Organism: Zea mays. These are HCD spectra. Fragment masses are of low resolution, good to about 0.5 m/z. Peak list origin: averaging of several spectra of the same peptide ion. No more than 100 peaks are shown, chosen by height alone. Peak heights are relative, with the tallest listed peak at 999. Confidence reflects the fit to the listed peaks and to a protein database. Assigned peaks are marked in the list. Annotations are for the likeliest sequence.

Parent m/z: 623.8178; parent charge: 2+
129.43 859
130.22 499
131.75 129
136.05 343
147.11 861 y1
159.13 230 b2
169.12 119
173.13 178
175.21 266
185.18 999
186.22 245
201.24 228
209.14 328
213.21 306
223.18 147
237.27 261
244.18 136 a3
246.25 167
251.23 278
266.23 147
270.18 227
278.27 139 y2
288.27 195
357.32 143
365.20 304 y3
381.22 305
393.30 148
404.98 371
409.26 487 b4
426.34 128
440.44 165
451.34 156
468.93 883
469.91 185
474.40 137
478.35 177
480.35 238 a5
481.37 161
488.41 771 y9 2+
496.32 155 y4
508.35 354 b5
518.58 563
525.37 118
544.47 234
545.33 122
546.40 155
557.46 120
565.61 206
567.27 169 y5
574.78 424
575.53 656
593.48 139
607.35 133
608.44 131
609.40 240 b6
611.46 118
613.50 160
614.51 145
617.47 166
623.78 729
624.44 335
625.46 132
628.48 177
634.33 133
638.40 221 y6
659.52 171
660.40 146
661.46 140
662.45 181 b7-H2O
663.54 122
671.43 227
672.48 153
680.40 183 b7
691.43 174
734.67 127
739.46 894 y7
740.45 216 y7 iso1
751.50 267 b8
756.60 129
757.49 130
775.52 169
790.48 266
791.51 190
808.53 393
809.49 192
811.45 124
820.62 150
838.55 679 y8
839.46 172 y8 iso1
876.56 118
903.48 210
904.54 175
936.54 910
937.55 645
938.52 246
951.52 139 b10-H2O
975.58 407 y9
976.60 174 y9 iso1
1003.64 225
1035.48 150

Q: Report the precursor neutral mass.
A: 1245.621 Da, the result of (m/z minus 1.00728) times 2.

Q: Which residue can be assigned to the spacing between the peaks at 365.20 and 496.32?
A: Gap of 131.12 observed, consistent with residue mass 131.04 for methionine (M).

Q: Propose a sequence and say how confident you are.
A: {"SAIHVTAAMSMK": "confident"}

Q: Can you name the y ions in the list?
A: y1, y2, y3, y4, y5, y6, y7, y8 and y9.